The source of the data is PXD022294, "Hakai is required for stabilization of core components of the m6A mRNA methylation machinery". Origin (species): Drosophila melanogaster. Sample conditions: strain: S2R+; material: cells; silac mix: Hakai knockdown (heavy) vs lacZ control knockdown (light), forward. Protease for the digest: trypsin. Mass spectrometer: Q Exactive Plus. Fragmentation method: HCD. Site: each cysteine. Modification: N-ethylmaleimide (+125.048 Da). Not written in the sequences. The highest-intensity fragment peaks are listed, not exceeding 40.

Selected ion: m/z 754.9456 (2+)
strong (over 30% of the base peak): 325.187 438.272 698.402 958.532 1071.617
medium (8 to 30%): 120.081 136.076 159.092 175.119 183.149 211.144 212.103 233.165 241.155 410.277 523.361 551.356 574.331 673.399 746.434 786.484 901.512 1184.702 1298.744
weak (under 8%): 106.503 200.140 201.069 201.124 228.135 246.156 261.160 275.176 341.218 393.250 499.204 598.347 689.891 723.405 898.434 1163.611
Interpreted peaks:
* 175.12 = y1
* 183.15 = a2
* 200.14 = internal NL-28
* 211.14 = b2
* 212.10 = internal PN
* 228.14 = internal NL
* 246.16 = y2
* 325.19 = b3
* 341.22 = internal NLL
* 410.28 = a4
* 438.27 = b4
* 523.36 = a5
* 551.36 = b5
* 574.33 = y5
* 673.40 = y6
* 689.89 = y13-17(2+)
* 698.40 = y13(2+)
* 723.41 = b7
* 746.43 = p-17(2+)
* 786.48 = y7
* 901.51 = y8
* 958.53 = y9
* 1071.62 = y10
* 1184.70 = y11
* 1298.74 = y12
Best match: IPNLLGDLVNTLAR
Reliability: very strong
Mass error: +2.9 ppm; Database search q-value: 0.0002; From protein: Mitochondrial potassium channel ATP-binding subunit (Dmel\CG1824, Q9VYL5); Location: 150-163; Species: Drosophila melanogaster